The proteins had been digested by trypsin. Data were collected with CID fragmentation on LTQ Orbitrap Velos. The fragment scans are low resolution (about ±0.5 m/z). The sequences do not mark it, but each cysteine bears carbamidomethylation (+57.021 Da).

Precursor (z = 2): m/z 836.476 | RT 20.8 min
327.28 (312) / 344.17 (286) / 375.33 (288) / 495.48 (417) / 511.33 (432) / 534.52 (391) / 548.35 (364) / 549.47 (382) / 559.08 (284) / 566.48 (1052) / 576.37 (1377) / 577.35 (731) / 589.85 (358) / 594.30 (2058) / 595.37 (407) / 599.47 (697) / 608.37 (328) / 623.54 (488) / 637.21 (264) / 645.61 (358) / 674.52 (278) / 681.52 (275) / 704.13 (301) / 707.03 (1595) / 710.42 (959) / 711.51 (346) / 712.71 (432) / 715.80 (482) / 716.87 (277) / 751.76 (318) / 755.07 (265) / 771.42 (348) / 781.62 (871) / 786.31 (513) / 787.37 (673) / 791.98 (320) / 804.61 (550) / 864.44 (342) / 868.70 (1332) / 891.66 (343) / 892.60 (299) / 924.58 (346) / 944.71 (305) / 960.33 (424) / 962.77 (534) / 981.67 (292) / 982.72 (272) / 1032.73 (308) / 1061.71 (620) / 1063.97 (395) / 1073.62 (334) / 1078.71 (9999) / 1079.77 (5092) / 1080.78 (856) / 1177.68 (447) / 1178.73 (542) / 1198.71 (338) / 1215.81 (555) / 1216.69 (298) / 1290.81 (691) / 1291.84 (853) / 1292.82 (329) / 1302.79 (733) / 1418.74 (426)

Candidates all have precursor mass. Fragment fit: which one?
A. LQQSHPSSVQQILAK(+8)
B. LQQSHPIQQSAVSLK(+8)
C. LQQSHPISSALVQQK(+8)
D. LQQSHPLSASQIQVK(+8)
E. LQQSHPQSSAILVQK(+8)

The answer is D. Matched fragment ions of the b and y series: 7 for A, 9 for B, 12 for C, 19 for D and 11 for E.

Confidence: very strong, 99%
Matched peaks: y4 (495.48); a5 (566.48); b5-H2O (576.37); b5 (594.30); b5 iso1 (595.37); y5 (623.54); b6-NH3 (674.52); y13-H2O++ (707.03); y6 (710.42); y6 iso1 (711.51); y7 (781.62); b7 (804.61); y8 (868.70); b8 (891.66); y9 (981.67); y10-NH3 (1061.71); y10 (1078.71); y10 iso1 (1079.77); b11 (1177.68); y11-NH3 (1198.71); y11 (1215.81); y11 iso1 (1216.69); b12 (1290.81); y12 (1302.79)